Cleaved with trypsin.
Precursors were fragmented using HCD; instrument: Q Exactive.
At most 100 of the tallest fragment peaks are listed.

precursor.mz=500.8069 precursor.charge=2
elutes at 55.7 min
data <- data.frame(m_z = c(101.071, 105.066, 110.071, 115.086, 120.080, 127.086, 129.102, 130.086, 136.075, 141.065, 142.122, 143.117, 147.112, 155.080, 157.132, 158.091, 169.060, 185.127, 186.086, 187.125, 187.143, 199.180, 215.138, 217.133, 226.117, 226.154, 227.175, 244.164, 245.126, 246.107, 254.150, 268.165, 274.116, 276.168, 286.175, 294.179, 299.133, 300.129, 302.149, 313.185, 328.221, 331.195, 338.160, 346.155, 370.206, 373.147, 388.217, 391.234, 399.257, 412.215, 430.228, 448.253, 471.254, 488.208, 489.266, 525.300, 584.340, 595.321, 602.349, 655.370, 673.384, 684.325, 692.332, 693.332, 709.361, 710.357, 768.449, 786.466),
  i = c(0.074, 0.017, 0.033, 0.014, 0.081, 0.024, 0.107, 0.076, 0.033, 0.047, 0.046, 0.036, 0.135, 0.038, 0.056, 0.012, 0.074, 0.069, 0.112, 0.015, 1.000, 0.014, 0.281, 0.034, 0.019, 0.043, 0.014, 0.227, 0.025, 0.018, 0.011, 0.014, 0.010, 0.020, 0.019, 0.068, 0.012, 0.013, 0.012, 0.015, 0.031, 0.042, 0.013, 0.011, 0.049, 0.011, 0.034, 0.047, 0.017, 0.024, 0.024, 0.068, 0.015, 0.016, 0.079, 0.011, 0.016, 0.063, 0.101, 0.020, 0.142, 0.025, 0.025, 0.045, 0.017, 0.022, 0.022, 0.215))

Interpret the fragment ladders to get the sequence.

The precursor, m/z 500.8069 with charge state 2+, has neutral mass 999.599 Da.

y ladder, read from the C-terminal end, beginning with water plus a proton (19.018):
y1 147.112: +128.094 = K
y2 244.164: +97.052 = P
y3 331.195: +87.031 = S
y4 388.217: +57.022 = G
y5 489.266: +101.049 = T
y6 602.349: +113.083 = L/I
y7 673.384: +71.035 = A
y8 786.466: +113.082 = L/I
MH+ exceeds the last y ion by 214.14, corresponding to a gap (could be L/I + T, in either order)

Reading from the N-terminal end, the b series starts at a proton (1.007):
b2 215.138: +214.131 = a gap (could be L/I + T, in either order)
b3 328.221: +113.083 = L/I
b4 399.257: +71.036 = A

Partial sequence: <214.131>LALTGSPK. L stands for leucine or isoleucine, which have the same mass.

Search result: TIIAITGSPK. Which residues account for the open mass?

The gap of 214.131 is TI, calculated 214.132.
Peptide mass: 999.596 Da (calculated).

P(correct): 0.99
Marked peaks:
129.102 y1-H2O
130.086 y1-NH3
147.112 y1
157.132 int(IA-CO)
185.127 int(IA)
187.143 a2
199.180 int(II-CO)
215.138 b2
226.154 y2-H2O
227.175 int(II)
244.164 y2
246.107 int(TGS)
268.165 int(AIT-H2O)
286.175 int(AIT)
313.185 y3-H2O
328.221 b3
331.195 y3
370.206 y4-H2O
388.217 y4
399.257 b4
471.254 y5-H2O
489.266 y5
584.340 y6-H2O
602.349 y6
655.370 y7-H2O
673.384 y7
768.449 y8-H2O
786.466 y8